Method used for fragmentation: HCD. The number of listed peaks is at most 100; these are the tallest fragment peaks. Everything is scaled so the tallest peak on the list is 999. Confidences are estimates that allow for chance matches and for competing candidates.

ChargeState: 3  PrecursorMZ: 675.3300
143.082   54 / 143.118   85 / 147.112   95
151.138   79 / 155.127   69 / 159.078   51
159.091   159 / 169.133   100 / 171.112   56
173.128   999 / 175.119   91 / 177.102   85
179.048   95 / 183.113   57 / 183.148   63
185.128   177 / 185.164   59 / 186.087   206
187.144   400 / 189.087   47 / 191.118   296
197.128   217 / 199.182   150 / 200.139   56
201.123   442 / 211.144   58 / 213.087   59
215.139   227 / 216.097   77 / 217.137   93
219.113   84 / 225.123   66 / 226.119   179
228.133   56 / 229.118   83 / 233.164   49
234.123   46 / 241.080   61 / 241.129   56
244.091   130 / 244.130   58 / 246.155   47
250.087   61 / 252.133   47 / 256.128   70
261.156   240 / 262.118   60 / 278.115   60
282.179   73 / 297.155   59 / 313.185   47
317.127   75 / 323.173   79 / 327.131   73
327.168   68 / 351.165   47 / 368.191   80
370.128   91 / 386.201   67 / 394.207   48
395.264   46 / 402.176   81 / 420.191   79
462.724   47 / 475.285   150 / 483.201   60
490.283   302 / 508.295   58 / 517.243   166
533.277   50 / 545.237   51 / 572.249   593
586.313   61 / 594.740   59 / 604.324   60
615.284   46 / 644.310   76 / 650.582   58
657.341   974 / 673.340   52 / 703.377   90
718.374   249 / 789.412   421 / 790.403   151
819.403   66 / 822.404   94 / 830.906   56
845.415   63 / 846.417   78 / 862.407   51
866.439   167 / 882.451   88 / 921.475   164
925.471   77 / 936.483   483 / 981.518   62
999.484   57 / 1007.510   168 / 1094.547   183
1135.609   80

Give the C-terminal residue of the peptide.
The residue is lysine (K).

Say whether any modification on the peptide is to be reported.
Modifications to report: none.

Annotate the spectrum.
147.112 = y1 +K, 261.156 = y2 +N, 475.285 = y4 +TL, 604.324 = y5 +E, 718.374 = y6 +N, 789.412 = y7 +A, 936.483 = y8 +F, 1007.510 = y9 +A, 1094.547 = y10 +S, 201.123 = b2 +SL, 386.201 = b5 +GGA, 517.243 = b6 +M, 244.130 = y2-NH3, 586.313 = y5-H2O, 846.417 = y16-H2O 2+, 183.113 = b2-H2O, 297.155 = b4-H2O, 368.191 = b5-H2O, 173.128 = a2, 186.087 = int. GGA, 228.133 = int. LGG, 317.127 = int. GGAM

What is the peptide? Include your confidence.
SLGGAMIDGQSAFANETLNK, very strong

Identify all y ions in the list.
y1, y2, y4, y5, y6, y7, y8, y9 and y10.